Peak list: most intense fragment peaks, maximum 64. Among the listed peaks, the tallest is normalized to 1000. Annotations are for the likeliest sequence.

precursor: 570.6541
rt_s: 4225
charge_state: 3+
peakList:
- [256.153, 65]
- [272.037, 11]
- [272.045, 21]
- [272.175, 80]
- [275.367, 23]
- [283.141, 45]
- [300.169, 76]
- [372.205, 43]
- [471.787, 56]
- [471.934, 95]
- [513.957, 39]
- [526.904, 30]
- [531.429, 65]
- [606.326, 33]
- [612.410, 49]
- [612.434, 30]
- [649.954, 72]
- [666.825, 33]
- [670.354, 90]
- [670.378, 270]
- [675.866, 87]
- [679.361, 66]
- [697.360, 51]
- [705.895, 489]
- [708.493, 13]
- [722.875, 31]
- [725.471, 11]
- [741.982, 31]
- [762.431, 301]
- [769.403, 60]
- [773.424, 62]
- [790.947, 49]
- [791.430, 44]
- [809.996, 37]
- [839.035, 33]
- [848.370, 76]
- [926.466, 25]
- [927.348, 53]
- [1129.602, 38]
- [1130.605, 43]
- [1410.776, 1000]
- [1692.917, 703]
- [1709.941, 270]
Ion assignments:
m/z 272.175: a2
m/z 300.169: b2
m/z 612.410: y5
m/z 670.378: y11++
m/z 705.895: y12++
m/z 762.431: y13++
m/z 1129.602: y9
m/z 1130.605: y9 13C
m/z 1410.776: y12
m/z 1709.941: parent
Match: WLAPLESWDKRPLV (prob. 90%)
Modified residues: none | Calculated mass: 1708.9301 Da | Error: +6.1 ppm | Intensity explained: 55% | Bond coverage: 5 of 13 | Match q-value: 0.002 | Taxon: Chlamydomonas reinhardtii | Order not shown by the fragments: P4-L5, E6-D9, K10-V14

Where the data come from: The sample was sourced from Chlamydomonas reinhardtii. Sample details: material: purified mitochondria; extract: immunoprecipitation eluate. The digesting enzyme was trypsin. For these measurements the instrument was Q Exactive.